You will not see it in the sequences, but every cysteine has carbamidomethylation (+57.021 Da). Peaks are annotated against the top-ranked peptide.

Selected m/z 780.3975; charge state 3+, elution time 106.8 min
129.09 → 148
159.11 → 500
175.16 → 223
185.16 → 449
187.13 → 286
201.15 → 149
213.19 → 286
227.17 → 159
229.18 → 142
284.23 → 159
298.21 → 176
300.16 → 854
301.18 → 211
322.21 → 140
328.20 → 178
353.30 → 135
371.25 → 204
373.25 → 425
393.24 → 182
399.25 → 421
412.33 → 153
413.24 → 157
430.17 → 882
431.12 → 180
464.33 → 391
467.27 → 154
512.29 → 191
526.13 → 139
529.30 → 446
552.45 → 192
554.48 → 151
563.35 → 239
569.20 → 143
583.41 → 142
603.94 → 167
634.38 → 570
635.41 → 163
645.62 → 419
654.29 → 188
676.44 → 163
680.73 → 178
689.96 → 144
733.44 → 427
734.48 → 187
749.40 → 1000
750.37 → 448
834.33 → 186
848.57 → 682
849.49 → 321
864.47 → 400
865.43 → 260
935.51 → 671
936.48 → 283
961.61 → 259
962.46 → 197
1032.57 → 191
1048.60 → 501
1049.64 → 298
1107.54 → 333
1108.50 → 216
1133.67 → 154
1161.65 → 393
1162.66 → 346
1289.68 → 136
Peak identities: {"175.16": "y1", "322.21": "y2", "393.24": "y3", "464.33": "y4", "563.35": "y5", "634.38": "y6", "749.40": "y7", "848.57": "y8", "961.61": "y9", "1032.57": "y10", "1133.67": "y11", "187.13": "b2", "373.25": "b3", "834.33": "b8", "935.51": "b9", "1107.54": "b11", "554.48": "b11^2", "603.94": "b12^2", "654.29": "b13^2", "689.96": "b14^2", "1289.68": "b13-H2O", "159.11": "immonium W", "635.41": "y6 13C", "750.37": "y7 13C", "849.49": "y8 13C", "936.48": "b9 13C", "962.46": "y9 13C", "1108.50": "b11 13C"}
Best hit: DAWAGHPVTGDVTALVDAVAAFR (prob. 0.99)
Modified residues: none
Intensity explained: 47%
Backbone bonds with an ion: 16 of 22
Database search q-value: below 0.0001
Protein match: Adenosylcobinamide kinase (cobU, I7FGU2)
Position in protein: 100-122

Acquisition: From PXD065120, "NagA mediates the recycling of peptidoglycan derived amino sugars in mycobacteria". Species of origin: Mycolicibacterium smegmatis. Conditions of this sample: material: whole cells; medium: Middlebrook 7H9; time: mid-exponential phase (OD600 0.8); genotype: wild type. Digestion: trypsin. Spectra from Orbitrap Fusion. MS2 resolution: low (0.5 m/z tolerance).